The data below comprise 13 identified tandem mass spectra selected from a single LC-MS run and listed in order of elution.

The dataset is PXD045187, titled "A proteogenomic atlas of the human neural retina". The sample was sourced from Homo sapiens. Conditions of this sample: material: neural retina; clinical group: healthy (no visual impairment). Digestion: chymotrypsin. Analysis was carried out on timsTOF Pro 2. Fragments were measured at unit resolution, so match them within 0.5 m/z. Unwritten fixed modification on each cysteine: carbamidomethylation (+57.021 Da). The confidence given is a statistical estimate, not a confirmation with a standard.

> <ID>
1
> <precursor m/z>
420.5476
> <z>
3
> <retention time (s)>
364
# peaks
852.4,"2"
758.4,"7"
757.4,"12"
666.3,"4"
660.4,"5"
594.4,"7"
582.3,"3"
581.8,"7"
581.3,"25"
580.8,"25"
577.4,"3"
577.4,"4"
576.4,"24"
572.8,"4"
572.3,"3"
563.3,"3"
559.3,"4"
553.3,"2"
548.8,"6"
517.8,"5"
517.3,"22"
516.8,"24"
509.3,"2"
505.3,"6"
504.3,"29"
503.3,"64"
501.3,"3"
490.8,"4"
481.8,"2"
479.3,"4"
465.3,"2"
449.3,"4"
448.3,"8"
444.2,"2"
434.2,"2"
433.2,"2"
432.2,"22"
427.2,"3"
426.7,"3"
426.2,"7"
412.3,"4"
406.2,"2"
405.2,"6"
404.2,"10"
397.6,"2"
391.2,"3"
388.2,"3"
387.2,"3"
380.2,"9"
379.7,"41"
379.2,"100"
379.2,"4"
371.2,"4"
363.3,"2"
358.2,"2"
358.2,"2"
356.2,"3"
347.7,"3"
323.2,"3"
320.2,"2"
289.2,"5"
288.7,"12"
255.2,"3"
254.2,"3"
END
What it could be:
#1 VKCDPRHGKY, probability 0.99
Marked peaks: 503.3 b4, 580.8 y9(2+), 516.8 y8(2+), 757.4 y6, 758.4 y6 M+1, 660.4 y5, 388.2 b3

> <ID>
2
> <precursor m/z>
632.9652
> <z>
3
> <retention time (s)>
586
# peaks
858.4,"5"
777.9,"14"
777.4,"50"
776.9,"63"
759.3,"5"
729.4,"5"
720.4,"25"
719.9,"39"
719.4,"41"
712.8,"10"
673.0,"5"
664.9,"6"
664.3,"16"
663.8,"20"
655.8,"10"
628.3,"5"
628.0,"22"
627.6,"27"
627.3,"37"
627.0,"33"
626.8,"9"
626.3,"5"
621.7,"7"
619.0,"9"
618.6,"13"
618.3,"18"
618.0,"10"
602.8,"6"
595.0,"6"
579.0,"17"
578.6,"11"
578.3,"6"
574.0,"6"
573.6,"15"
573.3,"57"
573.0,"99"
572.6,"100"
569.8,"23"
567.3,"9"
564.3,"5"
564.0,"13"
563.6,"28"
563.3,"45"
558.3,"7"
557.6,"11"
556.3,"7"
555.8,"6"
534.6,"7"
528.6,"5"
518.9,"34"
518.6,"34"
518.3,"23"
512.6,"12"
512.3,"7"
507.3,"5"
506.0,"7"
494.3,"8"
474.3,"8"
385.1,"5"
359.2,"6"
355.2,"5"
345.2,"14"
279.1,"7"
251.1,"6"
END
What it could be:
#1 TTRNPRPGEENGKDYY, probability 0.99
Marked peaks: 572.6 b15(3+), 776.9 b14(2+), 719.4 b13(2+), 518.6 b14(3+), 569.8 b10(2+), 664.3 y11(2+), 345.2 y2, 712.8 y12(2+), 618.0 b11-H2O(2+), 626.8 b11(2+), 359.2 b3, 858.4 b15(2+), 759.3 y6

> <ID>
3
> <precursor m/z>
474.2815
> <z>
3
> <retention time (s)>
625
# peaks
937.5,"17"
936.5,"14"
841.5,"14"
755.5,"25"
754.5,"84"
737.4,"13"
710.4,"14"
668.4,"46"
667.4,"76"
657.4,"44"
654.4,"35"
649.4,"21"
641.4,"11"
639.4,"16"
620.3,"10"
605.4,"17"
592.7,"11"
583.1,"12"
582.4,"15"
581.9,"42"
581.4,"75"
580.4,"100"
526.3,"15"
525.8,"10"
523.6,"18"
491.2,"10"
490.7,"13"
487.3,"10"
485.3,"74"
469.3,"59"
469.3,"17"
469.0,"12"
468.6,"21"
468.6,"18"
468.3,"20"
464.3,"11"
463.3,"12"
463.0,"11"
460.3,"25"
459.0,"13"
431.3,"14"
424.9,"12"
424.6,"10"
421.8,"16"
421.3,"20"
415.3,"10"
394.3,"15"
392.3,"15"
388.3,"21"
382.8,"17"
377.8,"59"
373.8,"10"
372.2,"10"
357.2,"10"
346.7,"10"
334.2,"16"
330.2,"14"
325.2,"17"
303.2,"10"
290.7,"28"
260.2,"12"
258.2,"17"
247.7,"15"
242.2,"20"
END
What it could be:
#1 RTPPKSPATPKQL, probability 0.99
Marked peaks: 580.4 b5, 754.5 y7, 667.4 b6, 485.3 y4, 377.8 y7(2+), 657.4 y6, 290.7 b5(2+), 755.5 y7 M+1, 388.3 y3, 649.4 b6-H2O, 242.2 y2-H2O, 421.3 y8(2+), 258.2 b2, 382.8 b7(2+), 334.2 b6(2+), 936.5 b9, 841.5 y8, 260.2 y2, 469.0 b9(2+)

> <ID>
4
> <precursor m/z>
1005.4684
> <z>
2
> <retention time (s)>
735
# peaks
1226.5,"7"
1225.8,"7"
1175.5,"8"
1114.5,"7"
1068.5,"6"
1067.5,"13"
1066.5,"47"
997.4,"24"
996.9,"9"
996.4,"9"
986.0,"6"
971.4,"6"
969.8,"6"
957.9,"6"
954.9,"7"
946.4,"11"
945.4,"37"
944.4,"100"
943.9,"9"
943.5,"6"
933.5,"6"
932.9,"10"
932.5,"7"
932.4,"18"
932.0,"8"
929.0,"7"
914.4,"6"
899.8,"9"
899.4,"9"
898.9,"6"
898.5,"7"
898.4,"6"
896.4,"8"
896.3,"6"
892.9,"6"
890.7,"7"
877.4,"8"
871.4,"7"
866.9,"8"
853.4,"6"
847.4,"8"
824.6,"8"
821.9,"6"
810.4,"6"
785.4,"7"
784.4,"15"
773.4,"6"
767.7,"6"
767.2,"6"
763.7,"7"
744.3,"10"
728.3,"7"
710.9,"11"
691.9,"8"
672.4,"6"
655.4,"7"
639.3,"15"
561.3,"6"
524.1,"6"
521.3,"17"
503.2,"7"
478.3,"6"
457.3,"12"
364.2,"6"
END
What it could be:
#1 KAGEAPTENPAPPTQQSSAE, probability 0.90
Marked peaks: 944.4 y9, 1066.5 b11, 945.4 y9 M+1, 521.3 y5, 784.4 b8, 1067.5 b11 M+1, 457.3 b5, 996.4 parent-H2O(2+), 847.4 y8, 503.2 y5-H2O, 655.4 b7, 898.5 b9, 785.4 b8 M+1, 1226.5 y12

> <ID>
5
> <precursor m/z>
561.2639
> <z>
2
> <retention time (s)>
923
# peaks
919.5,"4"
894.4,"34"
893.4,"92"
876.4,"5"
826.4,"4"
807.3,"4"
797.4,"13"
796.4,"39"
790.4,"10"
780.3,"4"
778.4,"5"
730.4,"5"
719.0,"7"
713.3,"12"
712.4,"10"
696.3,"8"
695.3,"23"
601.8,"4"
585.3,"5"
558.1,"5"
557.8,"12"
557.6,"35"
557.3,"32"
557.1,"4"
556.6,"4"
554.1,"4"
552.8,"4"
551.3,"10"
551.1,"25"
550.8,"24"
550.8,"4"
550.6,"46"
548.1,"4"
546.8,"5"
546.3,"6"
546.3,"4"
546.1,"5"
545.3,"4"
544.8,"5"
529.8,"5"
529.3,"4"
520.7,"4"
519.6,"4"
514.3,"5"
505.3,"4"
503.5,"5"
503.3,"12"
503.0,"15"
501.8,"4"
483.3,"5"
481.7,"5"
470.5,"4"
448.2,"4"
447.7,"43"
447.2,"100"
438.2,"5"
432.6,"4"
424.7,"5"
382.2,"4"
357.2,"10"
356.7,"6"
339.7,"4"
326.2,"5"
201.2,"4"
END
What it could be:
#1 DLPTNRENY, probability 0.99
Marked peaks: 447.2 y7(2+), 893.4 y7, 796.4 y6, 894.4 y7 M+1, 695.3 y5, 797.4 y6 M+1, 696.3 y5 M+1, 326.2 b3, 876.4 y7-NH3, 778.4 y6-H2O, 826.4 b7, 201.2 a2

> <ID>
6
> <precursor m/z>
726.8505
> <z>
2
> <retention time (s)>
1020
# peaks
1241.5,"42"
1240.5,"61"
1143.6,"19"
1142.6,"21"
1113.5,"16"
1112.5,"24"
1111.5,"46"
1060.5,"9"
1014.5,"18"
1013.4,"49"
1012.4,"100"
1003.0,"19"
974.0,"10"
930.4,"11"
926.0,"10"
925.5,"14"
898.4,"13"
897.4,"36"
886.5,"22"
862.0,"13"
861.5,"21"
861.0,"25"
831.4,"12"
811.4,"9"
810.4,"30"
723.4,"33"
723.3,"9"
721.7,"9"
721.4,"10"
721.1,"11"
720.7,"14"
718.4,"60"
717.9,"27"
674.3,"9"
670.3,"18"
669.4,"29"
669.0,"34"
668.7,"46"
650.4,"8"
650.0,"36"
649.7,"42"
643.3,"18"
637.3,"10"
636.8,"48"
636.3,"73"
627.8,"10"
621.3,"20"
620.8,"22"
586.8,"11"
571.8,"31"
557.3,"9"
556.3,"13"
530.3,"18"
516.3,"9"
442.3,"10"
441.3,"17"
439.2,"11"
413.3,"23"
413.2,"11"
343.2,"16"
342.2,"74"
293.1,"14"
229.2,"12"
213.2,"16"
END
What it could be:
#1 LVEVDSSRQQEY, probability 0.99
Marked peaks: 1012.4 y8, 342.2 b3, 636.3 b11(2+), 1240.5 y10, 1013.4 y8 M+1, 1111.5 y9, 1241.5 y10 M+1, 897.4 y7, 723.4 y5, 571.8 b10(2+), 810.4 y6, 717.9 parent-H2O(2+), 1112.5 y9 M+1, 413.3 a4, 620.8 y10(2+), 886.5 b8, 1142.6 b10, 1143.6 b10 M+1, 643.3 b6, 441.3 b4, 213.2 b2, 293.1 y2-H2O, 556.3 b5, 898.4 y7 M+1, 439.2 y3, 811.4 y6 M+1

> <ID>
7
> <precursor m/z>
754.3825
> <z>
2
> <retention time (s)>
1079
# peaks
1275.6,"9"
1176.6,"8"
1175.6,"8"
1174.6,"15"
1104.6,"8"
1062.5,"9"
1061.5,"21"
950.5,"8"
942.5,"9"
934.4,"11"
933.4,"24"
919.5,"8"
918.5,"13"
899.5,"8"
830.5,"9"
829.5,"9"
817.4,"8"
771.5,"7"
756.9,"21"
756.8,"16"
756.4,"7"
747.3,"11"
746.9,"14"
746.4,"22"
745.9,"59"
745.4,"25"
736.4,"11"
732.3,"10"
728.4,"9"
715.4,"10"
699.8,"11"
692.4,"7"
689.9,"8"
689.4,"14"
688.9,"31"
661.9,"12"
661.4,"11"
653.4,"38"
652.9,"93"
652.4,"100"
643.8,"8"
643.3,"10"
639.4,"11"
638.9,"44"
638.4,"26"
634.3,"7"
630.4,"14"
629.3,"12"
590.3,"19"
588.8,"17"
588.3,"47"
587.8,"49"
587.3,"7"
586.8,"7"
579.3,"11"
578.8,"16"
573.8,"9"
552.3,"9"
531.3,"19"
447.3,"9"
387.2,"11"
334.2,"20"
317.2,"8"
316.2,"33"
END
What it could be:
#1 MTTAGKTNQKLEW, probability 0.99
Marked peaks: 652.4 b12(2+), 587.8 y10(2+) or b11(2+), 316.2 b3-H2O, 688.9 y12(2+), 638.4 y11(2+), 745.4 parent-H2O(2+), 933.4 b9, 1061.5 b10, 334.2 y2 or b3, 531.3 b10(2+), 590.3 b6, 1174.6 y10 or b11, 918.5 y7, 387.2 b4-H2O, 934.4 b9 M+1, 1062.5 b10 M+1, 552.3 y9(2+), 1275.6 y11, 447.3 y3, 919.5 y7 M+1, 817.4 y6

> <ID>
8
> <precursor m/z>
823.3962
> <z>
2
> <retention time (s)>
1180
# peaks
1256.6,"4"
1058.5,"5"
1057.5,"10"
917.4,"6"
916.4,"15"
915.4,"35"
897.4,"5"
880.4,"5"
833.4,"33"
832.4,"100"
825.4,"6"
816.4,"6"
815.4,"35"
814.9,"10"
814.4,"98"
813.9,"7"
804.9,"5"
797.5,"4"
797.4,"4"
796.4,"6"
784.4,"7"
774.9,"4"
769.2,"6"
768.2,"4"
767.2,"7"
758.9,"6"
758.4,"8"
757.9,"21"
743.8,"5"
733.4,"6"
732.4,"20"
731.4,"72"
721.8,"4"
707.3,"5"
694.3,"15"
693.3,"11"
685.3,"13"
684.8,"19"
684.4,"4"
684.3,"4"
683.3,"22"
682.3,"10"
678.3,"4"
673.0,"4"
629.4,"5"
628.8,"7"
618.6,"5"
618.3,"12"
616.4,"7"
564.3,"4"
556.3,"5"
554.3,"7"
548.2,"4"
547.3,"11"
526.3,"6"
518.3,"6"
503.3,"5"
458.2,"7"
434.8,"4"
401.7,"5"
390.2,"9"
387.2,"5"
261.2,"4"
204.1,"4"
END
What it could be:
#1 SESDKAITPQAQEEL, probability 0.99
Marked peaks: 832.4 b8, 731.4 b7, 915.4 y8, 833.4 b8 M+1, 757.9 b14(2+), 732.4 b7 M+1, 916.4 y8 M+1, 618.3 b6, 547.3 b5, 693.3 b13(2+), 1057.5 b10, 390.2 y3, 796.4 y7-H2O, 518.3 y4, 1058.5 b10 M+1, 897.4 y8-H2O, 548.2 b5 M+1, 261.2 y2, 1256.6 b12

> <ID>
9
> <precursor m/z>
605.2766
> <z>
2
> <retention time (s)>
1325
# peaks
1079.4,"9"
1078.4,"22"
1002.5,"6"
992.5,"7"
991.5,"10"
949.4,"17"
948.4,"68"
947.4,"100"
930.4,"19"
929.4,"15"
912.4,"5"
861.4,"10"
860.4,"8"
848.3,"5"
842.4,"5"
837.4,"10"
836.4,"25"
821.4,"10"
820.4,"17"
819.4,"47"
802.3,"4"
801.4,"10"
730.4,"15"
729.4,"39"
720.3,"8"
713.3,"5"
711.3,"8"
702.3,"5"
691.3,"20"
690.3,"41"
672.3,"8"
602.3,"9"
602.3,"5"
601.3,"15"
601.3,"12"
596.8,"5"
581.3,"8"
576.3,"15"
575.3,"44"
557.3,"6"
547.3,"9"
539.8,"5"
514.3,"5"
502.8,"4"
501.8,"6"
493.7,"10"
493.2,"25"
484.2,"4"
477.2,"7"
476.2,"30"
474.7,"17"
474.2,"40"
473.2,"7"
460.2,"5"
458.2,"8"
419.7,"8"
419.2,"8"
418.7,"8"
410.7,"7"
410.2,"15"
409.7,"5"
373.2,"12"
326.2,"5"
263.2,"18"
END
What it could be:
#1 SMKEVDEQML, probability 0.99
Marked peaks: 947.4 b8, 948.4 b8 M+1, 819.4 b7, 575.3 b5, 690.3 b6, 474.2 b8(2+), 476.2 b4, 1078.4 b9, 691.3 b6 M+1, 930.4 b8-NH3, 263.2 y2, 820.4 b7 M+1, 410.2 b7(2+), 576.3 b5 M+1, 929.4 b8-H2O, 373.2 y3-H2O, 801.4 b7-H2O, 991.5 y8, 547.3 a5, 1079.4 b9 M+1, 458.2 b4-H2O, 672.3 b6-H2O, 992.5 y8 M+1, 477.2 b4 M+1, 557.3 b5-H2O

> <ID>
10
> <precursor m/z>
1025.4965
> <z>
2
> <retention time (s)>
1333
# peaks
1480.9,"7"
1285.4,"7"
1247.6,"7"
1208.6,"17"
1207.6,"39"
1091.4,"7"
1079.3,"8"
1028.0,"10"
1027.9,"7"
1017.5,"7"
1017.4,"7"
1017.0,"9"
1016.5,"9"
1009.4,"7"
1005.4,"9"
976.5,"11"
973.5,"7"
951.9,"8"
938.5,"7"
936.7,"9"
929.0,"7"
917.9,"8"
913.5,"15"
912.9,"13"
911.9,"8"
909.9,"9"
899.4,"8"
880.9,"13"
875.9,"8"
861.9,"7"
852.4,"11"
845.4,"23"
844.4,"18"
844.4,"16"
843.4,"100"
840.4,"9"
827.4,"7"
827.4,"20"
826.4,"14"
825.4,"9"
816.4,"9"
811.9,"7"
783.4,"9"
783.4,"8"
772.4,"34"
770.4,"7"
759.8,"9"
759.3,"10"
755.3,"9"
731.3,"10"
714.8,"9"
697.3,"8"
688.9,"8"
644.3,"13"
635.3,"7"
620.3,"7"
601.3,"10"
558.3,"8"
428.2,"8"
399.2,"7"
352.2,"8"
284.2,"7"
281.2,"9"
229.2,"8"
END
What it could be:
#1 NLAESEQAPPTEPKAEEPL, probability 0.90
Marked peaks: 843.4 b8, 1207.6 y11, 772.4 b7, 1208.6 y11 M+1, 844.4 b8 M+1, 826.4 b8-NH3, 644.3 b6, 759.3 y14-H2O(2+), 281.2 b3-H2O, 755.3 b7-NH3, 1016.5 parent-H2O(2+), 783.4 y7, 825.4 b8-H2O, 229.2 y2, 428.2 b4, 558.3 y5, 1009.4 a10, 811.9 y15(2+)

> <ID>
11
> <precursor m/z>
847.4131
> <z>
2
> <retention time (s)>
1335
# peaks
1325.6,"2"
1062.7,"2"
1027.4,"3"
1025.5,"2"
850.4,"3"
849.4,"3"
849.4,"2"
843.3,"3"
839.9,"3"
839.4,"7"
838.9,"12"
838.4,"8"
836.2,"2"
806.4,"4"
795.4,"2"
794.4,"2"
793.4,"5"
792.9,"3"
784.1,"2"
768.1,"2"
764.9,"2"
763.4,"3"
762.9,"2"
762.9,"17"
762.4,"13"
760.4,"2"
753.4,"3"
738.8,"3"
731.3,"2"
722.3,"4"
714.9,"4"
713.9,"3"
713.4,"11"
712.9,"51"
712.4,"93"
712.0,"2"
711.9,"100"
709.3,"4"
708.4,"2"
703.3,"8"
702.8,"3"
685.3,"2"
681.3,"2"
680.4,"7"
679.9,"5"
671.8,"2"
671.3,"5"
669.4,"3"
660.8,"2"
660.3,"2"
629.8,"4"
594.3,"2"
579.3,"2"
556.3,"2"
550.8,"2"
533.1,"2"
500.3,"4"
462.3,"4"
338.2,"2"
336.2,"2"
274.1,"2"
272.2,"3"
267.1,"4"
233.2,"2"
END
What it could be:
#1 GLTPPTTERFGQAATM[+15.9949], probability 0.99
Marked peaks: 711.9 y13(2+), 762.4 y14(2+), 267.1 y2, 272.2 b3, 594.3 y6, 1325.6 y12, 338.2 y3

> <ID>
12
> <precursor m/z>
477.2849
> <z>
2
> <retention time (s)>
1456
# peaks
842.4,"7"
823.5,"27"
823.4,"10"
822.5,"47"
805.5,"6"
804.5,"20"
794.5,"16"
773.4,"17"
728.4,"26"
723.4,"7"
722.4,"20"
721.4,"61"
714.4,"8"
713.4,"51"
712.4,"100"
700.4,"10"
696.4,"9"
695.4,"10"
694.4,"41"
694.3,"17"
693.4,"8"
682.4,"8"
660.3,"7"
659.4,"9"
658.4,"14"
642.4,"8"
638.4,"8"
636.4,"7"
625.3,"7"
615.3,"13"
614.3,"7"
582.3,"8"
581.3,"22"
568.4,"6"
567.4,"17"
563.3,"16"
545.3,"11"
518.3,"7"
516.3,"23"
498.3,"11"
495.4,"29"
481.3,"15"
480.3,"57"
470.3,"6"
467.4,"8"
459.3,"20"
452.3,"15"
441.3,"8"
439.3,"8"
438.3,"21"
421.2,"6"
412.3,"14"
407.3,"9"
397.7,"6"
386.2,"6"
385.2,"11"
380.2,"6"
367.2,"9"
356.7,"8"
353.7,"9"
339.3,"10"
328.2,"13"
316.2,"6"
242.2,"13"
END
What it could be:
#1 KIPVGPETL, probability 0.99
Marked peaks: 712.4 y7, 721.4 b7, 713.4 y7 M+1, 822.5 b8, 495.4 b5, 516.3 y5, 438.3 b4, 459.3 y4, 722.4 b7 M+1, 804.5 b8-H2O, 694.3 y7-H2O, 615.3 y6, 242.2 b2, 498.3 y5-H2O, 339.3 b3, 823.4 b8 M+1, 439.3 b4 M+1, 441.3 y4-H2O, 467.4 a5, 693.4 a7, 421.2 b4-NH3

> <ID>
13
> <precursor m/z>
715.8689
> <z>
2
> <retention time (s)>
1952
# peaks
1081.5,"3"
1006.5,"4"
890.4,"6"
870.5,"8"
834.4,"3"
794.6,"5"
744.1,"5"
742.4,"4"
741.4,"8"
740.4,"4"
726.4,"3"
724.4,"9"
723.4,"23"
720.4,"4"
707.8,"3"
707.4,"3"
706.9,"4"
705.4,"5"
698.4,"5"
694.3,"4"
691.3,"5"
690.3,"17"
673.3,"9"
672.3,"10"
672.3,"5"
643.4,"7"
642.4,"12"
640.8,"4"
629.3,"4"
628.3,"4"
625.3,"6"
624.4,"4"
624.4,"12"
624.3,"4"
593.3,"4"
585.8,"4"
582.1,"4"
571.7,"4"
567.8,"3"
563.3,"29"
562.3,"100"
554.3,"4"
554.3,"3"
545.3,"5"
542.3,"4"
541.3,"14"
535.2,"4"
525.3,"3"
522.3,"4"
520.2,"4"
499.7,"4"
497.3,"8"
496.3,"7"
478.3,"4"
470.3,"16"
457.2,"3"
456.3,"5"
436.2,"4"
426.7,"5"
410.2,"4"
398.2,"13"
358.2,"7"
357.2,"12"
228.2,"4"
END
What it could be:
#1 NIELATVQPGQNF, probability 0.99
Marked peaks: 562.3 y5, 563.3 y5 M+1, 723.4 b7-H2O, 690.3 y6, 470.3 b4, 541.3 b5, 357.2 b3, 624.4 b6-H2O, 642.4 b6, 672.3 y6-H2O, 741.4 b7, 890.4 y8, 545.3 y5-NH3, 691.3 y6 M+1, 228.2 b2, 742.4 b7 M+1, 542.3 b5 M+1, 1006.5 b10-NH3